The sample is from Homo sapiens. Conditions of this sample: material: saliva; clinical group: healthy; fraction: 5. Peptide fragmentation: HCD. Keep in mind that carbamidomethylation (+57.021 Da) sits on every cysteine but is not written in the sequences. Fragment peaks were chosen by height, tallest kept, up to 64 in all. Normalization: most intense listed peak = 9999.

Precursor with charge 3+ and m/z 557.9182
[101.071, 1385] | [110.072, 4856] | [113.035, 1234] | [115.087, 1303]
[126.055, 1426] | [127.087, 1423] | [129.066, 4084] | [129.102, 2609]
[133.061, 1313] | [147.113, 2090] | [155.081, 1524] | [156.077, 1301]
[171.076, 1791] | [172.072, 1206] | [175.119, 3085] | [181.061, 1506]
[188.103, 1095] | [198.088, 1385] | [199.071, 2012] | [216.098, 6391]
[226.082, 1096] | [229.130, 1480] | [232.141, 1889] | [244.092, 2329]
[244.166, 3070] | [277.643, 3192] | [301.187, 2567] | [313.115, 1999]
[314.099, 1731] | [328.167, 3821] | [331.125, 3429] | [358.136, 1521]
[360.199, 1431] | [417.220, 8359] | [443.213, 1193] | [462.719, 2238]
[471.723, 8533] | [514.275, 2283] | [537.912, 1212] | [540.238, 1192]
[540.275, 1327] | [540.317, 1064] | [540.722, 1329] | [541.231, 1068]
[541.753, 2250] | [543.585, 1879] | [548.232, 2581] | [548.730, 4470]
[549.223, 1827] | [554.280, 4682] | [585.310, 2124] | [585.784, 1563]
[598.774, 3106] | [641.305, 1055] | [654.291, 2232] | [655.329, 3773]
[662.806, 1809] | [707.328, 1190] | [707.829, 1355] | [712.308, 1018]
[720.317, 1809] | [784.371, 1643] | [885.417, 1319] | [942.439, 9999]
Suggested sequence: TNDQNR[+0.9840]GTETHGQGR
Match probability: 75%
Could also be: TNDQN[+0.9840]RGTETHGQGR 10%; TNDQ[+0.9840]NRGTETHGQGR 10%
The peaks do not settle the modification site.
Protein: Cornulin (CRNN, Q9UBG3)
Species: Homo sapiens
Peak assignments, taking the likeliest candidate:
[101.071, 1385] "imm. Q" | [110.072, 4856] "imm. H" | [113.035, 1234] "unknown" | [115.087, 1303] "unknown"
[126.055, 1426] "unknown" | [127.087, 1423] "unknown" | [129.066, 4084] "unknown" | [129.102, 2609] "unknown"
[133.061, 1313] "unknown" | [147.113, 2090] "unknown" | [155.081, 1524] "unknown" | [156.077, 1301] "unknown"
[171.076, 1791] "unknown" | [172.072, 1206] "unknown" | [175.119, 3085] "y1" | [181.061, 1506] "unknown"
[188.103, 1095] "a2" | [198.088, 1385] "b2-H2O" | [199.071, 2012] "b2-NH3" | [216.098, 6391] "b2"
[226.082, 1096] "unknown" | [229.130, 1480] "unknown" | [232.141, 1889] "y2" | [244.092, 2329] "internal DQ"
[244.166, 3070] "unknown" | [277.643, 3192] "y5(2+)" | [301.187, 2567] "unknown" | [313.115, 1999] "b3-H2O"
[314.099, 1731] "b3-NH3" | [328.167, 3821] "y6(2+)" | [331.125, 3429] "b3" | [358.136, 1521] "internal NDQ"
[360.199, 1431] "y3" | [417.220, 8359] "y4" | [443.213, 1193] "y8(2+)" | [462.719, 2238] "y9-H2O(2+)"
[471.723, 8533] "y9(2+)" | [514.275, 2283] "unknown" | [537.912, 1212] "unknown" | [540.238, 1192] "unknown"
[540.275, 1327] "unknown" | [540.317, 1064] "unknown" | [540.722, 1329] "unknown" | [541.231, 1068] "unknown"
[541.753, 2250] "y10-NH3(2+)" | [543.585, 1879] "unknown" | [548.232, 2581] "unknown" | [548.730, 4470] "unknown"
[549.223, 1827] "unknown" | [554.280, 4682] "y5" | [585.310, 2124] "unknown" | [585.784, 1563] "unknown"
[598.774, 3106] "y11-NH3(2+)" | [641.305, 1055] "unknown" | [654.291, 2232] "unknown" | [655.329, 3773] "y6"
[662.806, 1809] "y12-NH3(2+)" | [707.328, 1190] "unknown" | [707.829, 1355] "unknown" | [712.308, 1018] "b6-H2O"
[720.317, 1809] "y13-NH3(2+)" | [784.371, 1643] "y7" | [885.417, 1319] "y8" | [942.439, 9999] "y9"